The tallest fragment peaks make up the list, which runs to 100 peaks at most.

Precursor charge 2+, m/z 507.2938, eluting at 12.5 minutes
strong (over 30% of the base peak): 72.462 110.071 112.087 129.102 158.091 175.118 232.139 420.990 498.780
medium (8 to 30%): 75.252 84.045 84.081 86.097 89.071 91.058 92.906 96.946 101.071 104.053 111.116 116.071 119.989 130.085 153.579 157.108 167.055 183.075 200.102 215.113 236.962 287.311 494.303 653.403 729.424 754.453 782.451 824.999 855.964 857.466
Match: RQILAAEGR (98%)
Modifications: none; Molecular formula: C42H76N16O13; Mass error: -4.7 ppm; Explained intensity: 48%; Cleavages seen: 4 of 8; Protein: Tryptophan synthase beta chain (trpB, A0A0K2GDL4); Protein's organism: Nitrospira moscoviensis; Order not fixed by the main ion series: R1-Q2, I3-A6
Annotated peaks: imm(E-18) = 84.045 | imm(L/I) = 86.097 | imm(Q) = 101.071 | imm(R-17) = 112.087 | y1-18 = 157.108 | y1-17 = 158.091 | y1 = 175.118 | y2-17 = 215.113 | y2 = 232.139 | b4-17 = 494.303 | precursor-17^2 = 498.780 | b6 = 653.403 | y7 = 729.424 | a7 = 754.453 | b7 = 782.451

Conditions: Source species: Nitrospira moscoviensis. Enzyme used for proteolysis: trypsin. The mass spectrometer used for acquisition was Q Exactive.